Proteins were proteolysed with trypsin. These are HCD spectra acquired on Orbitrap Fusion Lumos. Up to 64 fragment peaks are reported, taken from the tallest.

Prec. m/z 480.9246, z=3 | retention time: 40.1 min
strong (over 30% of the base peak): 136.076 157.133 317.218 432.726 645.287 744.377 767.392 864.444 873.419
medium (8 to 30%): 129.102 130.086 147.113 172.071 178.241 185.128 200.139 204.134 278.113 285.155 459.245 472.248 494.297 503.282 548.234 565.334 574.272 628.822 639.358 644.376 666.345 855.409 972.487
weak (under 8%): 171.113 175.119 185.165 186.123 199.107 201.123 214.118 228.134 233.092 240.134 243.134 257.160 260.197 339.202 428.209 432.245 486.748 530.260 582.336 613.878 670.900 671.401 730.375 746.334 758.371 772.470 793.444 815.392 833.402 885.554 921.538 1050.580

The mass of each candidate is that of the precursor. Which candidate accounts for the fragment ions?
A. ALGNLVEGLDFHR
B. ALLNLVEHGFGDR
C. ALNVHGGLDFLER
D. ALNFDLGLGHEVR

The answer is A. Number of matched b and y ions: 9 for A, 3 for B, 3 for C and 3 for D.

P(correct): 0.99
Marked peaks: y1+ +R at 175.119; y3+ +FH at 459.245; y4+ +D at 574.272; y6+ +GL at 744.377; y7+ +E at 873.419; y8+ +V at 972.487; y8++ at 486.748; y11++ +GNL at 628.822; b2+ +AL at 185.128; y7-H2O+ at 855.409; y7-H2O++ at 428.209; a2+ at 157.133; internal-LGN at 285.155